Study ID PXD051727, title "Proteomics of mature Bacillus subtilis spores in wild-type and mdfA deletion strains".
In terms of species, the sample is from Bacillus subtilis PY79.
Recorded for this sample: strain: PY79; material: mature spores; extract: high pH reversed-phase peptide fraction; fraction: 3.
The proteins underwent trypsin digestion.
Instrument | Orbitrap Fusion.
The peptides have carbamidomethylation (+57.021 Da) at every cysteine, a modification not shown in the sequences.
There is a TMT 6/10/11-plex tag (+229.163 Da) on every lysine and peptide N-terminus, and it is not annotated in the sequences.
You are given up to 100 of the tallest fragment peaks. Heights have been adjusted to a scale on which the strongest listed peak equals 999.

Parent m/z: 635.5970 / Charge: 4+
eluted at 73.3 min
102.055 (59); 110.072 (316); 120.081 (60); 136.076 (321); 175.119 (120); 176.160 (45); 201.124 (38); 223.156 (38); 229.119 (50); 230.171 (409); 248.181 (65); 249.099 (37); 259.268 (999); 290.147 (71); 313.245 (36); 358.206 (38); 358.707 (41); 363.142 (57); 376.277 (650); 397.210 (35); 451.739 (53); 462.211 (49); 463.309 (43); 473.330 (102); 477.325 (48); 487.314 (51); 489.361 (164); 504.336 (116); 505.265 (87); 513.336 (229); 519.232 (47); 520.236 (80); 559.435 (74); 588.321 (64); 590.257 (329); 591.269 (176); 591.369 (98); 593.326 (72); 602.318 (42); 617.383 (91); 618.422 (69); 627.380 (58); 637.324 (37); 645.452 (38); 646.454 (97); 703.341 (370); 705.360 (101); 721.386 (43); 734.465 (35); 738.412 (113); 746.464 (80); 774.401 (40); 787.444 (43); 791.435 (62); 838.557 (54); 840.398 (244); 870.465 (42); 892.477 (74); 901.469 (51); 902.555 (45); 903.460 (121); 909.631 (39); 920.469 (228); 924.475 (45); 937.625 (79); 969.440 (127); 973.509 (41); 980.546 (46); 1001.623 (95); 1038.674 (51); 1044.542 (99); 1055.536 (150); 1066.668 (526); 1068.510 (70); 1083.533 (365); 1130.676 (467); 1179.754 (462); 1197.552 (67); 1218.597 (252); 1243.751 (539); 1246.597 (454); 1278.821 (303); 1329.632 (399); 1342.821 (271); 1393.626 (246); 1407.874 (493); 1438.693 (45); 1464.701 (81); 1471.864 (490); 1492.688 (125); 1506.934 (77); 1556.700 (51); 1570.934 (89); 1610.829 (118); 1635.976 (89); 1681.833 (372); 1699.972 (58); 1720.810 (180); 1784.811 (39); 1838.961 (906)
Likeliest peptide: KM[+15.9949]PAVELVEVEHLGNEDR
Chance of being right: 0.99
Modifications: oxidation on M2
Intensity explained: 42%
Taxon: Bacillus subtilis
Order not shown by the fragments: K1-M2, P3-A4, G14-E16
Assignments:
m/z 1243.751: b7
m/z 1066.668: b6-CH4SO
m/z 1407.874: b9-CH4SO
m/z 1471.864: b9
m/z 1130.676: b6
m/z 1179.754: b7-CH4SO
m/z 230.171: intact tag
m/z 703.341: y6
m/z 590.257: y5
m/z 110.072: immonium H
m/z 1278.821: b8-CH4SO
m/z 1342.821: b8
m/z 840.398: y7
m/z 969.440: y8
m/z 903.460: y16++
m/z 175.119: y1
m/z 705.360: y12++
m/z 1001.623: b5
m/z 1570.934: b10
m/z 1635.976: b11-CH4SO
m/z 937.625: b5-CH4SO
m/z 1506.934: b10-CH4SO
m/z 559.435: a1
m/z 290.147: y2
m/z 1068.510: y9
m/z 1197.552: y10
m/z 102.055: immonium E
m/z 1699.972: b11
m/z 838.557: b4-CH4SO
m/z 902.555: b4
m/z 734.465: b2
m/z 397.210: internal PAVE
Likely interfering peptide: RFEEEYYM[+15.9949]YLDQNHK (4+), giving y1 376.277, y2 513.336, y3 627.380, y5 870.465, b5 920.469, b6 1083.533, b7 1246.597, b8 1393.626, b9 1556.700, b11 1784.811